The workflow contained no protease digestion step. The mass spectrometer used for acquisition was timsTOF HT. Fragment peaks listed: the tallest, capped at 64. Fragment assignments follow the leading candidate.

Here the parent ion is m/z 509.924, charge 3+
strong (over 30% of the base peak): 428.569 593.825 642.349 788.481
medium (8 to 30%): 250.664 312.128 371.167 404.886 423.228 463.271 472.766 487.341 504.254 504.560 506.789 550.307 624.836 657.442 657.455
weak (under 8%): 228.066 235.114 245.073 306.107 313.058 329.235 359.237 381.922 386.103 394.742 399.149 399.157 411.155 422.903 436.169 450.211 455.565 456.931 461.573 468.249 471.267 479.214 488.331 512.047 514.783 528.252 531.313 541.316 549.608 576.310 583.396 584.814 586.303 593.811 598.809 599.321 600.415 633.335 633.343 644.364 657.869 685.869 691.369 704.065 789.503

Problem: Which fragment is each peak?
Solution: b2 (245.073) | internal SSH (312.128) | y3 (359.237) | y7 2+ (394.742) | b4-H2O (411.155) | y12 3+ (428.569) | b8 2+ (436.169) | y8 2+ (463.271) | y4 (487.341) | prec-NH3 3+ (504.254) | y9 2+ (506.789) | y10 2+ (550.307) | y5-NH3 (583.396) | y11-H2O 2+ (584.814) | y11 2+ (593.825) | y5 (600.415) | y12-H2O 2+ (633.343) | y12 2+ (642.349) | y6 (657.442) | y7 (788.481)

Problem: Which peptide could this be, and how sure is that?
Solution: EDPSSSHMGIKIRA
Probability: 99%